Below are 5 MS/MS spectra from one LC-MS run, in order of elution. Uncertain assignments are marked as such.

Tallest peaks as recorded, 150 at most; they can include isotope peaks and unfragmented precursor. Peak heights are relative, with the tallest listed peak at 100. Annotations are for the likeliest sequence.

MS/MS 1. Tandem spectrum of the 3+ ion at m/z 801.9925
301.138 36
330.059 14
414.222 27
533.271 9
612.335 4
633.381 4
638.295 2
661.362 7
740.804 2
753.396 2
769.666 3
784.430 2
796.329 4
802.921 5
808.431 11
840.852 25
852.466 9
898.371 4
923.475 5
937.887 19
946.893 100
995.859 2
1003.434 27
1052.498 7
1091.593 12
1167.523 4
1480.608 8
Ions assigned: 533.271 y4; 661.362 y5; 740.804 y12-H3PO4^2+; 796.329 parent-NH3^3+; 808.431 y6; 840.852 y14-H3PO4^2+; 898.371 y15-H3PO4^2+; 946.893 y16-H3PO4^2+; 1003.434 y17-H3PO4^2+; 1052.498 y8; 1167.523 y9; 1480.608 y12-H3PO4
Best candidate: YHLPDAES[Phospho]DEDEDFKEQTR [95%]

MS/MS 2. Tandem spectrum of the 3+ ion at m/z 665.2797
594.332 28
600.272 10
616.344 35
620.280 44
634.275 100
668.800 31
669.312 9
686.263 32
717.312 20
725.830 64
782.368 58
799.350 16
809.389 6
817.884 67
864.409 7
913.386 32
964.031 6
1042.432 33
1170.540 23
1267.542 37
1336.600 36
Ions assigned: none
Best candidate: unassigned

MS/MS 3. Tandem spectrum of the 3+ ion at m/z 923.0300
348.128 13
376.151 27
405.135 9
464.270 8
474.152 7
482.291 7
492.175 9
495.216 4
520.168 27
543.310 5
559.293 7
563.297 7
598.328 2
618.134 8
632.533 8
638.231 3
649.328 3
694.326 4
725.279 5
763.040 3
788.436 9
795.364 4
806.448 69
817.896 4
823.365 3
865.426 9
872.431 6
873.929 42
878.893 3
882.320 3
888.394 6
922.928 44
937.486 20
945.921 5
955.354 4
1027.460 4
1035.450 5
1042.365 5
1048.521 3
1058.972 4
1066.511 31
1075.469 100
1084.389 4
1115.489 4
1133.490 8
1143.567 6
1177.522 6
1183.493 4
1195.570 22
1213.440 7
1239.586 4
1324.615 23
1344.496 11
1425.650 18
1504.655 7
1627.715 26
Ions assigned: 376.151 internal YDP; 405.135 b4-H3PO4; 520.168 b5-H3PO4; 618.134 b5; 788.436 y7-H2O; 806.448 y7; 878.893 y15-H2O^2+; 937.486 y8; 1042.365 b9-H3PO4; 1048.521 y9-H2O; 1066.511 y9; 1075.469 y18^2+; 1195.570 y10; 1324.615 y11; 1425.650 y12; 1627.715 y14
Best candidate: GDS[Phospho]YDPYDFSDTEEEMPQVHTPK [90%]

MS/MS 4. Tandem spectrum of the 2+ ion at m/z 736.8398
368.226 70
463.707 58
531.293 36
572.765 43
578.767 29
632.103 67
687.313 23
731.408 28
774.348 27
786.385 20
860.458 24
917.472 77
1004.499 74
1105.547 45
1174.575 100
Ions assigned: 368.226 y3; 531.293 y4; 572.765 b11-H3PO4^2+; 731.408 y6; 860.458 y7; 917.472 y8; 1004.499 y9; 1105.547 y10; 1174.575 y11-H3PO4
Best candidate: SLS[Phospho]TSGESLYHVL [50%]; else S[Phospho]LSTSGESLYHVL [45%]
These differ only in where the modification sits.

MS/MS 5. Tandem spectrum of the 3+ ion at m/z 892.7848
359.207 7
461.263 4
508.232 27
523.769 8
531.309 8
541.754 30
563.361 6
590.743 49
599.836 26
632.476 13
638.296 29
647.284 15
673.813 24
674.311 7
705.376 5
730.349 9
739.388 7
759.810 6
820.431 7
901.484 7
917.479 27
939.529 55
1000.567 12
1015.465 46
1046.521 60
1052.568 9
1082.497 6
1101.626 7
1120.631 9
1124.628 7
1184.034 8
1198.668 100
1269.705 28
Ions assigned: 531.309 y5; 541.754 b12-H3PO4^2+; 590.743 b12^2+; 599.836 y11^2+; 647.284 b13^2+; 1000.567 y9; 1082.497 b12-H3PO4; 1198.668 y11; 1269.705 y12
Best candidate: AAGGGS[Phospho]YKGHVDILAPTVQELAALEK as its M+1 isotope [85%]; else other [15%]

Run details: Source organism: Homo sapiens. Sample details: strain: HL-60; material: acute myeloid leukaemia cell line cells; health: acute myeloid leukaemia; treatment: cytarabine; dose: 2 µM; time: 6 h; extract: phosphopeptide enrichment (TiO2). Digested with trypsin. Instrument = Q Exactive.